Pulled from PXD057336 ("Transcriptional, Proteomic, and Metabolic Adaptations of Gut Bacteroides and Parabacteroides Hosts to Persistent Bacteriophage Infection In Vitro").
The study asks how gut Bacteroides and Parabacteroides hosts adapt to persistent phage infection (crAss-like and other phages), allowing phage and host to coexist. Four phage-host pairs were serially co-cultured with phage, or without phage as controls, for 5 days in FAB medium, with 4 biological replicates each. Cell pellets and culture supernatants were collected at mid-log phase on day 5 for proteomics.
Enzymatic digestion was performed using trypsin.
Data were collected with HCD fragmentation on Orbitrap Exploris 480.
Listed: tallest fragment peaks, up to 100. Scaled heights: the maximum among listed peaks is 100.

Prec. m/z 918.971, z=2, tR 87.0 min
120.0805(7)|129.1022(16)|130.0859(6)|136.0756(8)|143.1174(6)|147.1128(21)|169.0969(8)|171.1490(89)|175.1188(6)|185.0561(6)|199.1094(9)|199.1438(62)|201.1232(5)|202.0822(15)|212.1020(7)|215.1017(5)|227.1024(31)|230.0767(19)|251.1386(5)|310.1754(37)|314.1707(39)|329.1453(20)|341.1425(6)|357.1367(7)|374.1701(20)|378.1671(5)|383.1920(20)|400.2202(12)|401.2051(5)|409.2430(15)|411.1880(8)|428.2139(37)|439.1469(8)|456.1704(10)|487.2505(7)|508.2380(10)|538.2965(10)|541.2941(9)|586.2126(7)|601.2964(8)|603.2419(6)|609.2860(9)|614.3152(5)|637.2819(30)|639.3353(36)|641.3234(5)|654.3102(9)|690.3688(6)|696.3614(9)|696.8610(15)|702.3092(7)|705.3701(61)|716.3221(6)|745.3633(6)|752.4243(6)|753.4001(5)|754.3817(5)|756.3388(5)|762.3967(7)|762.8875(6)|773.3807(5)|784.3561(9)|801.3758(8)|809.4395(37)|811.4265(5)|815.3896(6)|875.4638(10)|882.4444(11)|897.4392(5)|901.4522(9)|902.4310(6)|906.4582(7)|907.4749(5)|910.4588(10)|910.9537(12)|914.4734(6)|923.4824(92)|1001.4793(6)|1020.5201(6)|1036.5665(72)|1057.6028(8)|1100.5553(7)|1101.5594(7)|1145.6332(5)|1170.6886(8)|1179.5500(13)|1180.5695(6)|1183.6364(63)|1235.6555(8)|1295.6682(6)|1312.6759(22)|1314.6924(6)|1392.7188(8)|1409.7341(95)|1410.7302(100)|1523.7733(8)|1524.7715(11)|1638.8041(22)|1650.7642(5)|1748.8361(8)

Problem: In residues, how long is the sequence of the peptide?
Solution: It contains 16 residues.

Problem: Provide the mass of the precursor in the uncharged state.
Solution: With 1.00728 as the proton mass, (m/z − 1.00728) × 2 = 1835.927 Da.

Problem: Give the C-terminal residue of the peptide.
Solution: Residue: lysine (K).

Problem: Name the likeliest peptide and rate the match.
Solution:
1. VVDNPEFINGITEVYK 99%

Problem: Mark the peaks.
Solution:
147.1128  y1
310.1754  y2
409.2430  y3
639.3353  y5
752.4243  y6
809.4395  y7
923.4824  y8
1036.5665  y9
1183.6364  y10
1312.6759  y11
1409.7341  y12
705.3701  y12²⁺
1523.7733  y13
762.3967  y13²⁺
1638.8041  y14
199.1438  b2
314.1707  b3
428.2139  b4
654.3102  b6
801.3758  b7
129.1022  y1-H2O
130.0859  y1-NH3
906.4582  y8-NH3
696.3614  y12-H2O²⁺
696.8610  y12-NH3²⁺
411.1880  b4-NH3
508.2380  b5-NH3
637.2819  b6-NH3
784.3561  b7-NH3
897.4392  b8-NH3
171.1490  a2
400.2202  a4
773.3807  a7
910.4588  p-NH3²⁺
199.1094  internal PE-CO
202.0822  internal DN-CO
212.1020  internal NP
215.1017  internal VD
227.1024  internal PE
230.0767  internal DN
329.1453  internal VDN
341.1425  internal NPE
374.1701  internal PEF
401.2051  internal GITE
456.1704  internal DNPE
601.2964  internal PEFIN
120.0805  imm F
136.0756  imm Y
910.9537  p-NH3²⁺ M+1
1410.7302  y12 M+1
1524.7715  y13 M+1

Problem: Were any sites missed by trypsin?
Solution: The peptide contains none.

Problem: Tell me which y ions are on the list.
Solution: y1, y2, y3, y5, y6, y7, y8, y9, y10, y11, y12, y13 and y14.